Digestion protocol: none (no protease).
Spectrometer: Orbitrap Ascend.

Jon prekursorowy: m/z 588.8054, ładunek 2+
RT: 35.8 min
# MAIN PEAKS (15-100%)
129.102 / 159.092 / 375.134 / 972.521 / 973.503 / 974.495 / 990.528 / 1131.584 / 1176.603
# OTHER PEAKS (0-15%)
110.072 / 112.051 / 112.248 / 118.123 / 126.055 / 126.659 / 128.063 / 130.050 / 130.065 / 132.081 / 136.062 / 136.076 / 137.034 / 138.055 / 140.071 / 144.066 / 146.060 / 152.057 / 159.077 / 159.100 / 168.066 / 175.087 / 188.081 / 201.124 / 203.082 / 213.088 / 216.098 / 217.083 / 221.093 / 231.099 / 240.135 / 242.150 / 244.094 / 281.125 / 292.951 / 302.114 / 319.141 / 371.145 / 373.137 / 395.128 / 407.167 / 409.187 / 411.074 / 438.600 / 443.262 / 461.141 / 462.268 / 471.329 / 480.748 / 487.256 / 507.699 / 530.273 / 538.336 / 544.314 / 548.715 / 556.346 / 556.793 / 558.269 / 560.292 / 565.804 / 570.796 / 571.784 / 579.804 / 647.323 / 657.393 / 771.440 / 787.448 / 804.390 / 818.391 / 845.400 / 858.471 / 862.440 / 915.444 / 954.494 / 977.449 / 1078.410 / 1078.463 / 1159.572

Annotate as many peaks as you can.
319.141 (y2); 862.440 (y8); 990.528 (y9); 560.292 (y10^2); 443.262 (b4); 556.346 (b5); 657.393 (b6); 771.440 (b8); 858.471 (b9); 972.521 (b10); 302.114 (y2-NH3); 973.503 (y9-NH3); 487.256 (y9-NH3^2); 538.336 (b5-H2O); 954.494 (b10-H2O); 159.077 (a2); 579.804 (parent-H2O^2); 1176.603 (parent); 216.098 (TGG internal); 471.329 (KKLT internal); 159.092 (imm(W))

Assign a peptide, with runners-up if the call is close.
GEKKLTGGSNW [confident, 99%]